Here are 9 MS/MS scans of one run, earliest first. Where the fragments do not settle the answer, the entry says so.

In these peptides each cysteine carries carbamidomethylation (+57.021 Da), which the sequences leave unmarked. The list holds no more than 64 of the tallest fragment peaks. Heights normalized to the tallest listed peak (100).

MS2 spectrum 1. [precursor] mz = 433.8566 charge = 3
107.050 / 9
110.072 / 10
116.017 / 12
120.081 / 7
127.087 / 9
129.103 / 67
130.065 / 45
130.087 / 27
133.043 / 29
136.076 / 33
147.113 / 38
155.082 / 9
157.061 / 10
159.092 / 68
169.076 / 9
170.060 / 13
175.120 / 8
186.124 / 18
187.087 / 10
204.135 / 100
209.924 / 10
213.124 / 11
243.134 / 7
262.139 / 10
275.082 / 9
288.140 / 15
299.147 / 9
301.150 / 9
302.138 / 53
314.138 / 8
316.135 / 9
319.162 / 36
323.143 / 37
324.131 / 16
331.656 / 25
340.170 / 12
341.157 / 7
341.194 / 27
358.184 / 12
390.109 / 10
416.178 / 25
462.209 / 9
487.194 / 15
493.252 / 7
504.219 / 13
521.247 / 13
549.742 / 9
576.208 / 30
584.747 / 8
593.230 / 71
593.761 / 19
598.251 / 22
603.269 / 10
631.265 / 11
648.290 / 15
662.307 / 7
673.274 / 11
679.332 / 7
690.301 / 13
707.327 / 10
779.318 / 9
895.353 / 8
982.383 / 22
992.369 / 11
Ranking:
1. NSRYWCNDGK 0.99
Precursor mass error: +1.3 ppm | Bond coverage: 7 of 9 | Precursor neutral mass: 1298.548 Da | Residues the ladder does not order: N1-S2, C6-N7
Fragment annotation: 147.113: y1 | 204.135: y2 | 319.162: y3 | 593.230: y5 | 779.318: y6 | 549.742: y8++ | 358.184: b3 | 521.247: b4 | 707.327: b5 | 129.103: y1-H2O | 130.087: y1-NH3 | 186.124: y2-H2O | 301.150: y3-H2O | 302.138: y3-NH3 | 416.178: y4-NH3 | 576.208: y5-NH3 | 584.747: y9-NH3++ | 340.170: b3-H2O | 341.157: b3-NH3 | 504.219: b4-NH3 | 690.301: b5-NH3 | 493.252: a4 | 679.332: a5 | 275.082: internal CN | 390.109: internal CND | 133.043: C(cam) immonium | 136.076: Y immonium | 159.092: W immonium

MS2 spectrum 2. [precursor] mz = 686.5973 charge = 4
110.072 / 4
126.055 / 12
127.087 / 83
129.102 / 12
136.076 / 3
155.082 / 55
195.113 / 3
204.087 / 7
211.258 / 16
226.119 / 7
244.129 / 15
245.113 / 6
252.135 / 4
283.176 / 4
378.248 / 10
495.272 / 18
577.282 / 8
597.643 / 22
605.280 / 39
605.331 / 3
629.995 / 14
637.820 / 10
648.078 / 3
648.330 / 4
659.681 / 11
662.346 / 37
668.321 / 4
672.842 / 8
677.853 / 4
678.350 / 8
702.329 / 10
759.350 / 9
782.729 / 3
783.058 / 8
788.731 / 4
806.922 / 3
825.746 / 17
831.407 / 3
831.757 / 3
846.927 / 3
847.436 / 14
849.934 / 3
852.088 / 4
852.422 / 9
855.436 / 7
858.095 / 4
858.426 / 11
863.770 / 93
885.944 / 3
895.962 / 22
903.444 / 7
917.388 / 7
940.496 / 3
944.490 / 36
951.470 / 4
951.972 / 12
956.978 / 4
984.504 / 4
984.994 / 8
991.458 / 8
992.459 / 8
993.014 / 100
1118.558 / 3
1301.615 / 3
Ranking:
1. GPPQQGGHPPPPQGRPQGPPQQGGHPR 0.90
Precursor mass error: +0.0 ppm | Bond coverage: 9 of 26 | Precursor neutral mass: 2742.360 Da | Residues the ladder does not order: G1-P2, G6-H8, P12-G18, P19-R27
Fragment annotation: 847.436: y16++ | 895.962: y17++ | 597.643: y17+++ | 944.490: y18++ | 629.995: y18+++ | 993.014: y19++ | 662.346: y19+++ | 1118.558: y22++ | 788.731: y23+++ | 863.770: y25+++ | 648.078: y25++++ | 155.082: b2 | 252.135: b3 | 759.350: b8 | 885.944: b18++ | 984.504: y19-NH3++ | 127.087: a2 | 195.113: internal PP | 226.119: internal PQ | 605.280: internal PQQGGH | 110.072: H immonium | 648.330: y25++++ isotope

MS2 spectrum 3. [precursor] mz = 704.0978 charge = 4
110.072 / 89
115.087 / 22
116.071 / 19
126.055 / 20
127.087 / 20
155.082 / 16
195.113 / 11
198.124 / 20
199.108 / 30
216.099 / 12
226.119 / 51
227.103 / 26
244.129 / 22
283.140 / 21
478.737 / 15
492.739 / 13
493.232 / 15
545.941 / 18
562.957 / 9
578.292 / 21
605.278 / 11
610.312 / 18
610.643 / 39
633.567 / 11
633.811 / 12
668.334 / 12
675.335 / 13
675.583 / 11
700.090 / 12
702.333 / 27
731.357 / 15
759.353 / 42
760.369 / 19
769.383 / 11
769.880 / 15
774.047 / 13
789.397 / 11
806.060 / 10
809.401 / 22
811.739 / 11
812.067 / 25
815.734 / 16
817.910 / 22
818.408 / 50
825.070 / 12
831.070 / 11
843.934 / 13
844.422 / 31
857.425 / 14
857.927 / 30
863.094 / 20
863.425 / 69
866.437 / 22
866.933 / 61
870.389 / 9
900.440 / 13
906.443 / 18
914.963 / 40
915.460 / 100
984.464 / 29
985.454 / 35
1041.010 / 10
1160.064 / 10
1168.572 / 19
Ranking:
1. PQGPPQQGGHPPPPQ[Deamidated]GRPQGPPQQGGHP 0.70
2. PQGPPQQGGHPPPPQGRPQ[Deamidated]GPPQQGGHP 0.15
The fragments leave the site open.
Precursor neutral mass: 2812.362 Da
Fragment annotation, taking the likeliest candidate: 116.071: y1 | 769.880: y15++ | 818.408: y16++ | 545.941: y16+++ | 866.933: y17++ | 578.292: y17+++ | 915.460: y18++ | 610.643: y18+++ | 675.335: y20+++ | 1041.010: y21++ | 812.067: y24+++ | 844.422: y25+++ | 633.567: y25++++ | 863.425: y26+++ | 226.119: b2 | 283.140: b3 | 984.464: b10 | 492.739: b10++ | 857.927: b17++ | 906.443: b18++ | 1160.064: b23++ | 985.454: y10-NH3 | 493.232: y10-NH3++ | 198.124: a2 | 127.087: internal GP-CO | 155.082: internal GP | 195.113: internal PP | 199.108: internal PQ[Deamidated]-CO | 227.103: internal PQ[Deamidated] | 605.278: internal PQQGGH | 110.072: H immonium

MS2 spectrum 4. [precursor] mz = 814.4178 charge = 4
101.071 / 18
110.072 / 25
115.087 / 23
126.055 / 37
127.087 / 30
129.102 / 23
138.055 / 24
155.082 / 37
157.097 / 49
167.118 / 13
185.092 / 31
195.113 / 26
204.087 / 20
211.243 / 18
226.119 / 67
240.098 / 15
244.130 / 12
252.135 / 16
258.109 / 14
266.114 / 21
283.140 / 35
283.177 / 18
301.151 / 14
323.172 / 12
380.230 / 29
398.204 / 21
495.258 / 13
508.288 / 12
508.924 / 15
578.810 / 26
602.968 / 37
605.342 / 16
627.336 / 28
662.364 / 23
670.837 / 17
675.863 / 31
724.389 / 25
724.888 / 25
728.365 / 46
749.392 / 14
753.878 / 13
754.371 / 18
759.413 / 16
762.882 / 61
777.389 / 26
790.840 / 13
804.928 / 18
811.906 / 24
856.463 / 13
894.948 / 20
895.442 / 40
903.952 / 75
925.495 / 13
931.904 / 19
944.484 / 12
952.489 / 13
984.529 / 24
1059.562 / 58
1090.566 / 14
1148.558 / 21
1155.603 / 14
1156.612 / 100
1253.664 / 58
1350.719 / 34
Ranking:
1. SPPGKPQGPPPQGGNQPQGPPPPPGKPQGPPPQG picked at isotope +1 0.80
Precursor neutral mass: 3253.642 Da (M+1 peak)
Fragment annotation: 301.151: y3 | 398.204: y4 | 495.258: y5 | 777.389: y8 | 1059.562: y11 | 1156.612: y12 | 578.810: y12++ | 1253.664: y13 | 627.336: y13++ | 1350.719: y14 | 675.863: y14++ | 724.389: y15++ | 185.092: b2 | 749.392: b8 | 762.882: b16++ | 903.952: b19++ | 283.140: y3-H2O | 925.495: b10-H2O | 753.878: b16-H2O++ | 754.371: b16-NH3++ | 894.948: b19-H2O++ | 895.442: b19-NH3++ | 157.097: a2 | 127.087: internal PG-CO | 155.082: internal PG | 167.118: internal PP-CO | 195.113: internal PP | 226.119: internal PQ | 252.135: internal PPG | 283.177: internal PGK | 323.172: internal PPQ | 380.230: internal PPGK | 508.288: internal PGKPQ | 605.342: internal PPGKPQ | 101.071: Q immonium | 724.888: y15++ isotope

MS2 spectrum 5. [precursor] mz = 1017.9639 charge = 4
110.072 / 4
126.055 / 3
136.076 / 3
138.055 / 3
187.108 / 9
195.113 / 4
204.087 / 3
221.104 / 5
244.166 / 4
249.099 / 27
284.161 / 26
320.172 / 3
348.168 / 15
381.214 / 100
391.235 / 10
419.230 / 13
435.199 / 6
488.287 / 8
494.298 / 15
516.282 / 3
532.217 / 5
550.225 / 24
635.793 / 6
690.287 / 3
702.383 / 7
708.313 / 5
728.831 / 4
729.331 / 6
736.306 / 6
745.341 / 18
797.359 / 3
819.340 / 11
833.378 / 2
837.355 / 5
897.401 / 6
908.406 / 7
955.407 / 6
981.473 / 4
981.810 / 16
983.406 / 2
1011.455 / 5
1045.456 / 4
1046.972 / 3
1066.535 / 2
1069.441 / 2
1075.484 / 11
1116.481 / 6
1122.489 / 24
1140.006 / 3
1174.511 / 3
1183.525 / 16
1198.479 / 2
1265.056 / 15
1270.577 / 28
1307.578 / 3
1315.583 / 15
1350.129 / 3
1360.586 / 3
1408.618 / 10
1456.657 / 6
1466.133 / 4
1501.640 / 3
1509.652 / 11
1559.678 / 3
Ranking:
1. FLLGGQAQHVSDWTYSEGALDEAHWPQHYPACGGQR 0.90
Precursor mass error: -3.3 ppm | Bond coverage: 18 of 35 | Precursor neutral mass: 4067.826 Da | Residues the ladder does not order: F1-G5, Q6-V10, L20-D21, E22-A23, P26-Q27, P30-R36
Fragment annotation: 745.341: y7 | 908.406: y8 | 1045.456: y9 | 1270.577: y11 | 635.793: y11++ | 1456.657: y12 | 728.831: y12++ | 797.359: y13++ | 897.401: y15++ | 1011.455: y17++ | 1046.972: y18++ | 1075.484: y19++ | 1140.006: y20++ | 1183.525: y21++ | 1265.056: y22++ | 1315.583: y23++ | 1408.618: y24++ | 1466.133: y25++ | 1509.652: y26++ | 488.287: b5 | 1174.511: y21-H2O++ | 110.072: H immonium | 136.076: Y immonium | 729.331: y12++ isotope

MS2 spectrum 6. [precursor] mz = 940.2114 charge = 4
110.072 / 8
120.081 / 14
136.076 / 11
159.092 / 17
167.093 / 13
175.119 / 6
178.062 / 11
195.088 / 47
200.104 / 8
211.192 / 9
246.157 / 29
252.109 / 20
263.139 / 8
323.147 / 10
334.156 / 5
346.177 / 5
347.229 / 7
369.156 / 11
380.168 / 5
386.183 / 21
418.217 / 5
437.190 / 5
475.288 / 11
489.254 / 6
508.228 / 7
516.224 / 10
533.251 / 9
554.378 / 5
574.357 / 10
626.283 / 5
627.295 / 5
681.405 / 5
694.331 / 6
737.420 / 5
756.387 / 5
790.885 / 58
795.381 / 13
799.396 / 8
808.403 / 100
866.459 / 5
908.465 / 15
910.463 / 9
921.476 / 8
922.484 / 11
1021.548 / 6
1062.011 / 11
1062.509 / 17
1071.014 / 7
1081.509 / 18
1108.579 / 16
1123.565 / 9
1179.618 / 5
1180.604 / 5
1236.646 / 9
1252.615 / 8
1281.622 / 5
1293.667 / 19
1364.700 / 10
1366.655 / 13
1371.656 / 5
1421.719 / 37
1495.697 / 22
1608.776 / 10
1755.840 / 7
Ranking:
1. FMPSDRALVFVDNHDNQRGHGAGGASILTFWDAR 0.90
Precursor mass error: +5.2 ppm | Bond coverage: 13 of 33 | Precursor neutral mass: 3756.816 Da | Residues the ladder does not order: F1-R18, G19-H20, F30-D32
Fragment annotation: 175.119: y1 | 246.157: y2 | 694.331: y5 | 795.381: y6 | 908.465: y7 | 1021.548: y8 | 1108.579: y9 | 1179.618: y10 | 1236.646: y11 | 1293.667: y12 | 1364.700: y13 | 1421.719: y14 | 808.403: y16++ | 799.396: y16-H2O++ | 252.109: internal GHG | 323.147: internal GHGA | 110.072: H immonium | 120.081: F immonium | 159.092: W immonium

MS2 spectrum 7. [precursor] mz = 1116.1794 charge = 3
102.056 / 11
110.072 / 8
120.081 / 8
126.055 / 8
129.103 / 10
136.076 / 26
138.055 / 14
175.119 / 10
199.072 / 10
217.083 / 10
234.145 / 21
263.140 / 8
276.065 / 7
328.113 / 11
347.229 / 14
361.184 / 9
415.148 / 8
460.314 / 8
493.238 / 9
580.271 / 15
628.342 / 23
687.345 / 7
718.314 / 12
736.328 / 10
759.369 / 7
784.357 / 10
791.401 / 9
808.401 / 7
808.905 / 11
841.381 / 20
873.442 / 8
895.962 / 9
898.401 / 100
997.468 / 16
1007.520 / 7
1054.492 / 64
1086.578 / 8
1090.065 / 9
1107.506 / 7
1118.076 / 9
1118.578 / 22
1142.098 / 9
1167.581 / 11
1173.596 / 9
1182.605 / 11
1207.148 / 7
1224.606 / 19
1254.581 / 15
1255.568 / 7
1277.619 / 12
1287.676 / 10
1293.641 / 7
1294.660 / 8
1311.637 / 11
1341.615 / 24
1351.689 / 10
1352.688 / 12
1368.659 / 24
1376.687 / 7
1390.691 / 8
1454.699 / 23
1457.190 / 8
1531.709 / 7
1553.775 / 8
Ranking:
1. SGYGGASGVGSGLGLGGGSSYSYGSGLGVGGGFSSSSGR 0.90
Precursor mass error: +0.9 ppm | Bond coverage: 16 of 38 | Precursor neutral mass: 3345.516 Da | Residues the ladder does not order: S1-V9, G10-G14, L15-G16, G17-S22, G32-F33, S35-G38
Fragment annotation: 175.119: y1 | 493.238: y5 | 580.271: y6 | 784.357: y8 | 841.381: y9 | 898.401: y10 | 997.468: y11 | 1054.492: y12 | 1167.581: y13 | 1224.606: y14 | 1311.637: y15 | 1368.659: y16 | 1531.709: y17 | 736.328: b9 | 1107.506: b14 | 1277.619: b16 | 1293.641: y15-H2O | 1454.699: y34-NH3++ | 718.314: b9-H2O | 120.081: F immonium | 136.076: Y immonium

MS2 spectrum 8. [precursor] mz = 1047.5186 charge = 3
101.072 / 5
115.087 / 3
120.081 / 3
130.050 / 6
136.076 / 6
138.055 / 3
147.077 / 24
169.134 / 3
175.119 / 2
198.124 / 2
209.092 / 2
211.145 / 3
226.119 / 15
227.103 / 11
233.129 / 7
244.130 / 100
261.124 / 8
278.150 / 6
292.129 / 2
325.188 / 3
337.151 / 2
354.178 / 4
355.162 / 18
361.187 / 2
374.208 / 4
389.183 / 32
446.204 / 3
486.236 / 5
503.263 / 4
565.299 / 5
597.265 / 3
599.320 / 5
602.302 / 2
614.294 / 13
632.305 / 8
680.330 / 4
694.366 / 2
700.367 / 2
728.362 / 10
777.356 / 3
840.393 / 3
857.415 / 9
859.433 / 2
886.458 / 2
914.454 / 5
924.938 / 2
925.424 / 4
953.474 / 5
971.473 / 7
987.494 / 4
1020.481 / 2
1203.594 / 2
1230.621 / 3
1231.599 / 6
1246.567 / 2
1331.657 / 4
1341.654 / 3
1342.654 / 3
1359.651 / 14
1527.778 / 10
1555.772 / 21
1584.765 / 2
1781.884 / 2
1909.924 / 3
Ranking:
1. IGRFGYGYGPYQPVPEQPLYPQPYQPQ picked at isotope +1 0.90
Bond coverage: 13 of 26 | Precursor neutral mass: 3139.534 Da (M+1 peak) | Residues the ladder does not order: I1-Y6, G7-Y8, P10-Y11, P13-V14, P15-E16, P18-L19, P21-Q22, P23-Q25
Fragment annotation: 147.077: y1 | 244.130: y2 | 632.305: y5 | 857.415: y7 | 1020.481: y8 | 1230.621: y10 | 1584.765: y13 | 694.366: b6 | 914.454: b8 | 971.473: b9 | 486.236: b9++ | 1231.599: b11 | 1359.651: b12 | 680.330: b12++ | 1555.772: b14 | 1781.884: b16 | 1909.924: b17 | 130.050: y1-NH3 | 226.119: y2-H2O | 227.103: y2-NH3 | 354.178: y3-H2O | 355.162: y3-NH3 | 840.393: y7-NH3 | 953.474: b9-H2O | 886.458: a8 | 1203.594: a11 | 1331.657: a12 | 1527.778: a14 | 211.145: internal PL | 233.129: internal PY-CO | 261.124: internal PY | 292.129: internal YQ | 325.188: internal QPV | 374.208: internal PLY | 389.183: internal PYQ | 446.204: internal GPYQ | 565.299: internal PEQPL | 599.320: internal PLYPQ | 614.294: internal PQPYQ | 728.362: internal PEQPLY | 101.072: Q immonium | 120.081: F immonium | 136.076: Y immonium

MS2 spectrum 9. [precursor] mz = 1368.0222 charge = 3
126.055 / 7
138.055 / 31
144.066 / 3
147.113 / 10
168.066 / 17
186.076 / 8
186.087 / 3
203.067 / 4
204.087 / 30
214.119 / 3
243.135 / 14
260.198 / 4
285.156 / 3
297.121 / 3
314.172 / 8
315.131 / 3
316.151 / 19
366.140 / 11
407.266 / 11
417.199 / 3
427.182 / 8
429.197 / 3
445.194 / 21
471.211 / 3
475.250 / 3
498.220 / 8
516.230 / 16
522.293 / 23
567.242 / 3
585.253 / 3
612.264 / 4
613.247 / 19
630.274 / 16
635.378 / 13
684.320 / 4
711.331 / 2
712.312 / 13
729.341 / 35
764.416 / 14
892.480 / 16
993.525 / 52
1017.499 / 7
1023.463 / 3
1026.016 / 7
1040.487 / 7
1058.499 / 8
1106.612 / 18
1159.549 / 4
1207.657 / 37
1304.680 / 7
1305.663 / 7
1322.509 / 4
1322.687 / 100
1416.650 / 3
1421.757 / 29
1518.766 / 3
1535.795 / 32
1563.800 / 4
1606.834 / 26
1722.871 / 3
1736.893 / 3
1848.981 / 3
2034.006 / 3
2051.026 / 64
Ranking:
1. ENEFVALKKDVDAAFMNKSDLEANVDTLTQEIDFLK picked at isotope +1 0.85
Bond coverage: 15 of 35 | Precursor neutral mass: 4101.045 Da (M+1 peak) | Residues the ladder does not order: E1-K18, S19-E22
Fragment annotation: 147.113: y1 | 260.198: y2 | 407.266: y3 | 522.293: y4 | 635.378: y5 | 764.416: y6 | 892.480: y7 | 993.525: y8 | 1106.612: y9 | 1207.657: y10 | 1322.687: y11 | 1421.757: y12 | 1535.795: y13 | 1606.834: y14 | 2051.026: b18 | 1026.016: b18++ | 1304.680: y11-H2O | 1305.663: y11-NH3 | 1518.766: y13-NH3 | 2034.006: b18-NH3 | 1017.499: b18-NH3++ | 186.087: internal AN | 203.067: internal SD | 214.119: internal NV | 243.135: internal LE | 285.156: internal ANV | 297.121: internal EAN-H2O | 314.172: internal LEA | 315.131: internal EAN | 316.151: internal SDL | 429.197: internal DLEA | 445.194: internal SDLE

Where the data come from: Species: Homo sapiens. Sample details: material: stimulated saliva; extract: LysC and trypsin digest; method: nano-LC C18 reversed phase, Q Exactive HF, top12 DDA HCD. MS/MS fragmentation: HCD.